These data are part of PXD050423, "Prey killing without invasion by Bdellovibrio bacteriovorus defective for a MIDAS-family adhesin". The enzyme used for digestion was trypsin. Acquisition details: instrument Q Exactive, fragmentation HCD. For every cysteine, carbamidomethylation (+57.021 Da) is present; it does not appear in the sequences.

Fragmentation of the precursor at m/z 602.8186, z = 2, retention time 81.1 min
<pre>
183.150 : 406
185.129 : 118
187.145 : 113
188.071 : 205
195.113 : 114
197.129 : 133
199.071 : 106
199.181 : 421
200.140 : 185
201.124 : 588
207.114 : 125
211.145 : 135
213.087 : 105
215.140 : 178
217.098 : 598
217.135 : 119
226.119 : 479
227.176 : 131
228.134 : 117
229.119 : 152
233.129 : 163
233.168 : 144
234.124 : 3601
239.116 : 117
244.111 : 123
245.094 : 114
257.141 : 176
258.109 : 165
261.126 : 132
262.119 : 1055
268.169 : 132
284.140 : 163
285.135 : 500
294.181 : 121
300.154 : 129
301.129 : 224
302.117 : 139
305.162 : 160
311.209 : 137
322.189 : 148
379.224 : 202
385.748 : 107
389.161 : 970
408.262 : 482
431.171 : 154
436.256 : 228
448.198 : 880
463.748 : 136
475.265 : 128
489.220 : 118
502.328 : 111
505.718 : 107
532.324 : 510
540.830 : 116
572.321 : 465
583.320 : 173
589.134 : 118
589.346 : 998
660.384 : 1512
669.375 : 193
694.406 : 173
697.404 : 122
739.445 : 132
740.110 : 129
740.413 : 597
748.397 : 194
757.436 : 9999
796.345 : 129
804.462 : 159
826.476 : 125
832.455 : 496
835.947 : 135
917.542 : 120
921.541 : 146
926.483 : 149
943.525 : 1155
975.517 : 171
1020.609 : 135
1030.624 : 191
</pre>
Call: NFWPAGPIFR
How sure: very high, 99%
Formula: C60H81N15O12
Explained intensity: 69%
Bond coverage: 6 of 9
Neutral mass: 1203.623 Da
Termini: one end was not made by the enzyme
Peak identities: 183.150 (internal-PI-CO) | 211.145 (internal-PI) | 226.119 (internal-PAG) | 234.124 (a2) | 244.111 (b2-H2O) | 245.094 (b2-NH3) | 262.119 (b2) | 284.140 (internal-WP) | 305.162 (y2-NH3) | 322.189 (y2) | 379.224 (y7^2) | 431.171 (b3-NH3) | 436.256 (internal-PAGPI) | 448.198 (b3) | 463.748 (y8-NH3^2) | 532.324 (y4) | 572.321 (y5-NH3) | 583.320 (internal-PAGPIF) | 589.346 (y5) | 660.384 (y6) | 740.413 (y7-NH3) | 757.436 (y7) | 926.483 (y8-NH3) | 943.525 (y8)